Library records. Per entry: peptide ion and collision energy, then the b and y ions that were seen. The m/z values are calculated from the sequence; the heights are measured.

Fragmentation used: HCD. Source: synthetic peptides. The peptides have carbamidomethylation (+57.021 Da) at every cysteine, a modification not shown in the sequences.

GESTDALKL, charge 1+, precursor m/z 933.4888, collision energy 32
187.07; 0.33 = b2 | 260.20; 1.00 = y2 | 274.10; 0.19 = b3 | 373.28; 0.31 = y3 | 375.15; 0.45 = b4 |
444.32; 0.26 = y4 | 490.18; 0.22 = b5 | 559.34; 0.09 = y5 | 561.22; 0.55 = b6 | 660.39; 0.07 = y6 |
674.30; 0.31 = b7 | 747.42; 0.18 = y7 | 802.39; 0.07 = b8

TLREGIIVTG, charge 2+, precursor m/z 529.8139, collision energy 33
177.09; 0.61 = y2 | 215.14; 0.02 = b2 | 276.16; 0.05 = y3 | 335.70; 0.02 = b6²⁺ | 371.24; 0.05 = b3 |
392.24; 0.02 = b7²⁺ | 492.30; 0.04 = b9²⁺ | 500.28; 0.01 = b4 | 557.30; 0.05 = b5 | 670.39; 0.55 = b6 |
783.47; 1.00 = b7 | 844.49; 0.02 = y8 | 882.54; 0.53 = b8

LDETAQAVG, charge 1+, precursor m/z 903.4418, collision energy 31
229.12; 0.55 = b2 | 358.16; 0.40 = b3 | 374.20; 0.28 = y4 | 459.21; 0.36 = b4 | 530.25; 0.71 = b5 |
658.30; 0.63 = b6 | 729.34; 1.00 = b7 | 828.41; 0.24 = b8

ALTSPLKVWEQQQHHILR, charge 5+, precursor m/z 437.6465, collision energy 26
175.12; 0.05 = y1 | 185.13; 0.15 = b2 | 269.68; 0.06 = y4²⁺ | 288.20; 0.05 = y2 | 338.21; 0.04 = y5²⁺ |
401.29; 0.07 = y3 | 402.24; 0.02 = y6²⁺ | 466.26; 0.03 = y7²⁺ | 530.29; 0.05 = y8²⁺ | 534.63; 0.17 = y12³⁺ |
538.35; 0.12 = y4 | 572.32; 0.15 = y13³⁺ | 594.82; 0.09 = y9²⁺ | 595.31; 0.06 = b15³⁺ | 604.67; 1.00 = y14³⁺ |
633.68; 0.29 = y15³⁺ | 667.37; 0.08 = y16³⁺ | 670.70; 0.06 = b17³⁺ | 675.40; 0.06 = y5 | 687.85; 0.24 = y10²⁺ |
737.39; 0.23 = y11²⁺ | 801.44; 0.21 = y12²⁺ | 803.46; 0.03 = y6 | 857.98; 0.05 = y13²⁺ | 906.51; 0.02 = y14²⁺ |
931.52; 0.02 = y7

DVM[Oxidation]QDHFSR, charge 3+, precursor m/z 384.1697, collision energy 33
175.12; 0.37 = y1 | 215.10; 0.12 = b2 | 262.15; 0.52 = y2 | 273.64; 0.38 = y4²⁺ | 331.16; 0.13 = y5²⁺ |
395.19; 0.08 = y6²⁺ | 409.22; 0.91 = y3 | 468.70; 0.20 = y7²⁺ | 546.28; 1.00 = y4 | 661.31; 0.64 = y5 |
789.36; 0.17 = y6

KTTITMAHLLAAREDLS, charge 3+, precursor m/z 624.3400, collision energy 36
106.05; 0.09 = y1 | 110.07; 1.00 = immonium H | 219.13; 0.03 = y2 | 230.15; 0.09 = b2 | 331.20; 0.03 = b3 |
442.74; 0.40 = b8²⁺ | 444.28; 0.01 = b4 | 499.28; 0.10 = b9²⁺ | 545.33; 0.01 = b5 | 555.82; 0.01 = b10²⁺ |
562.81; 0.14 = y10²⁺ | 598.33; 0.05 = y11²⁺ | 619.30; 0.05 = y5 | 663.85; 0.03 = y12²⁺ | 676.37; 0.03 = b6 |
690.34; 0.13 = y6 | 714.37; 0.12 = y13²⁺ | 747.41; 0.19 = b7 | 761.38; 0.38 = y7 | 769.43; 0.09 = b14²⁺ |
770.91; 0.05 = y14²⁺ | 821.44; 0.13 = y15²⁺ | 826.94; 0.03 = b15²⁺ | 871.96; 0.16 = y16²⁺ | 874.46; 0.52 = y8 |
884.47; 0.08 = b8 | 987.55; 0.27 = y9 | 1124.61; 0.12 = y10 | 1195.64; 0.05 = y11

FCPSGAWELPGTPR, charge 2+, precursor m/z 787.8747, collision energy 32
175.12; 0.03 = y1 | 272.17; 0.09 = y2 | 308.11; 0.32 = b2 | 373.22; 0.01 = y3 | 430.24; 0.03 = y4 |
527.29; 0.55 = y5 | 549.21; 0.01 = b5 | 620.25; 0.02 = b6 | 634.33; 0.42 = y12²⁺ | 640.38; 0.21 = y6 |
714.34; 0.06 = y13²⁺ | 769.42; 0.25 = y7 | 955.50; 0.31 = y8 | 1026.54; 0.11 = y9 | 1048.46; 0.02 = b9 |
1083.56; 0.20 = y10 | 1170.59; 0.15 = y11 | 1267.64; 1.00 = y12